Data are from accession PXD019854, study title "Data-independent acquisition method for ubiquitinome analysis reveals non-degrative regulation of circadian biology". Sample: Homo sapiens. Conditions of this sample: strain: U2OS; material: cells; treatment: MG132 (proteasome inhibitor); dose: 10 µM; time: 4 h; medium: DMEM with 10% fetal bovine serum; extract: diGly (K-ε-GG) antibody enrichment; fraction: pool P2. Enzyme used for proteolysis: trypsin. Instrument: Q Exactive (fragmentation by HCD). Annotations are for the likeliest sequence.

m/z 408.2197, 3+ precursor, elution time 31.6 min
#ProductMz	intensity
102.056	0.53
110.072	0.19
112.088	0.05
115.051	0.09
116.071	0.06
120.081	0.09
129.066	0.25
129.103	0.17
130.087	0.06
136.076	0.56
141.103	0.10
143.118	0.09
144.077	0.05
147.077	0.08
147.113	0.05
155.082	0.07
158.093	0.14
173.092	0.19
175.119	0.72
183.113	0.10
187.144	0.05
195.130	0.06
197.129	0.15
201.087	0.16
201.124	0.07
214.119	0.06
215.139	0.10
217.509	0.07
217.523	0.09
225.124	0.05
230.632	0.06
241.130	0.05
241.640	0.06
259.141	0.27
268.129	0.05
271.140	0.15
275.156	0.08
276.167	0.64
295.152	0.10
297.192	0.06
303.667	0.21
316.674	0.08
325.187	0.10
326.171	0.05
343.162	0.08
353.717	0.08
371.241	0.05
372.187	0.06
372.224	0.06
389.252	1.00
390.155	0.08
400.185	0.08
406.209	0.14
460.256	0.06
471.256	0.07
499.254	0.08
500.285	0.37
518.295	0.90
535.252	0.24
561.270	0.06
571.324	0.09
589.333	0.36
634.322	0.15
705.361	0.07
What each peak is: [(175.119, "y1 +R"), (276.167, "y2 +T"), (389.252, "y3 +L"), (195.130, "y3^2"), (518.295, "y4 +E"), (589.333, "y5 +A"), (406.209, "b2 +YK(+114.04)"), (535.252, "b3 +E"), (268.129, "b3^2"), (634.322, "b4 +V"), (705.361, "b5 +A"), (158.093, "y1-17"), (259.141, "y2-17"), (371.241, "y3-18"), (372.224, "y3-17"), (500.285, "y4-18"), (571.324, "y5-18"), (173.092, "internal AE-28"), (187.144, "internal LT-28"), (197.129, "internal LT-18"), (201.087, "internal AE"), (215.139, "internal LT"), (372.187, "internal K(+114.04)E"), (471.256, "internal K(+114.04)EV"), (102.056, "imm(E)"), (112.088, "imm(R-17)"), (136.076, "imm(Y)")]
Likeliest peptide: YK(+114.04)EVAELTR (prob. 99%)
Mods: a diglycine remnant of ubiquitin on K2
Explained intensity: 68%
Taxon: Homo sapiens
Observed mass: 1221.637 Da